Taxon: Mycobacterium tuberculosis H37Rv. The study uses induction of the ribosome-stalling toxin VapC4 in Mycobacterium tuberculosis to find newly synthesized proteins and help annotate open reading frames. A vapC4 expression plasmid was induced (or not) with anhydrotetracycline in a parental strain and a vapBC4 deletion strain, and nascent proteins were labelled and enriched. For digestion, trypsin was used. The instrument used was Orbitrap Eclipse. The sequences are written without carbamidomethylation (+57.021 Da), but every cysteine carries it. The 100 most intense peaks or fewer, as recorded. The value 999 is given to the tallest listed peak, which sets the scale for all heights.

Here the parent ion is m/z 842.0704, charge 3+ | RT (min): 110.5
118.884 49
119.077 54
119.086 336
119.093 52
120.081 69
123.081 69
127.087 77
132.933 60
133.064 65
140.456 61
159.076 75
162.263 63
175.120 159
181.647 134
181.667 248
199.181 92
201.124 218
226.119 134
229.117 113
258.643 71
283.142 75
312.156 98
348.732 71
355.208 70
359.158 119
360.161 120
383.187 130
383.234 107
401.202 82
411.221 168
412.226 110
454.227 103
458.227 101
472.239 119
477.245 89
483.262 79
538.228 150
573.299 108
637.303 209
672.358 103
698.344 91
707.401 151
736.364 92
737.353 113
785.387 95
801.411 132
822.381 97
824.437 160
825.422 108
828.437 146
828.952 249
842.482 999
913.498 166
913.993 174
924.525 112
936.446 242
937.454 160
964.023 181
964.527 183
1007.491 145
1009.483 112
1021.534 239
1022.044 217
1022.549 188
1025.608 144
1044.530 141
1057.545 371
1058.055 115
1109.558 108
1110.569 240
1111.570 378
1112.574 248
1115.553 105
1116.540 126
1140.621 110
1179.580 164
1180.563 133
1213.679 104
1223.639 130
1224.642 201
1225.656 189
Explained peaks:
175.120 → y1+
201.124 → a2+
229.117 → b2+
312.156 → b3-H2O+
383.187 → b4-H2O+
401.202 → b4+
454.227 → b5-H2O+
472.239 → b5+
538.228 → y4+
573.299 → y5-CH4SO+
637.303 → y5+
736.364 → y6+
785.387 → b8+
801.411 → y7-CH4SO+
936.446 → y8+
937.454 → y8+ isotope
1007.491 → y9+
1044.530 → y10-CH4SO+
1115.553 → b12+
1179.580 → y11+
Proposed peptide: DLTAAANQTSAAMVATAAEVVSM(ox)ER (confidence 99%)
Modified residues: oxidation on M23
Monoisotopic mass: 2523.1945 Da
Precursor error: -2.0 ppm
Matched intensity: 23%
From protein: Putative envelope-preserving system protein Rv2743c (Rv2743c, I6YA50)
Measured neutral mass: 2523.189 Da